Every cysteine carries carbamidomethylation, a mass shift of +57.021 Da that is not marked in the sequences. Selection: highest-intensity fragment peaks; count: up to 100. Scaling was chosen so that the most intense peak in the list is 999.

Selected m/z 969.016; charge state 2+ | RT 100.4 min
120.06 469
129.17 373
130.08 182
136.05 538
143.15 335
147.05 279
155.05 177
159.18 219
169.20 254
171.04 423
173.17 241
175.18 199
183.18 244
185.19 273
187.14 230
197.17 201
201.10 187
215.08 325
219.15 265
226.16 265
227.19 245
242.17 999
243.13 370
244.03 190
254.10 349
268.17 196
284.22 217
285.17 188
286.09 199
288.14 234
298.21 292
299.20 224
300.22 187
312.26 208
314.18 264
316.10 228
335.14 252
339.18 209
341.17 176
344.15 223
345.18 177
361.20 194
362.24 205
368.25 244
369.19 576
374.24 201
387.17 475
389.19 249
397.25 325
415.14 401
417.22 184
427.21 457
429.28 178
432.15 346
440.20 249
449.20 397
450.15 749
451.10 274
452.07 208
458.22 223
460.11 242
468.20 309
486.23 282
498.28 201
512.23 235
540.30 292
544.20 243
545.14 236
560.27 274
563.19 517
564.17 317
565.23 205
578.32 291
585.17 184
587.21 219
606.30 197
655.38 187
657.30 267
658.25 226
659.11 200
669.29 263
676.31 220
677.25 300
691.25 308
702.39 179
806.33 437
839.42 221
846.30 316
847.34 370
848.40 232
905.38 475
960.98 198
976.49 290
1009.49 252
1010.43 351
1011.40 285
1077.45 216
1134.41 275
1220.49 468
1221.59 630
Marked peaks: 147.05 is y1, 335.14 is y3, 450.15 is y4, 563.19 is y5, 676.31 is y6, 846.30 is y8, 1009.49 is y9, 171.04 is b2, 242.17 is b3, 389.19 is b4, 460.11 is b5, 129.17 is y1-H2O, 143.15 is a2, 361.20 is a4, 432.15 is y4-H2O or a5, 120.06 is imm(F), 136.05 is imm(Y), 451.10 is y4 isotope
First choice: GLAFASGNPIYGLILN[Deamidated]GMK
P(correct): 0.95
Modifications: deamidation on N16
Molecular formula: C89H141N21O25S
Monoisotopic mass: 1936.0128 Da
Matched intensity: 24%
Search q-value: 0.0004
Measured neutral mass: 1936.017 Da
Order taken from the database: G1-L2, S6-I10, G12-L13, G17-M18

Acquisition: The sample material stems from Salmonella phage SPN3US. The sample: material: cells; medium: M9CA medium with glucose. Enzymatic digestion was performed using trypsin. Analysis was carried out on Orbitrap Fusion Lumos. Expect fragment mass errors of up to 0.5 m/z.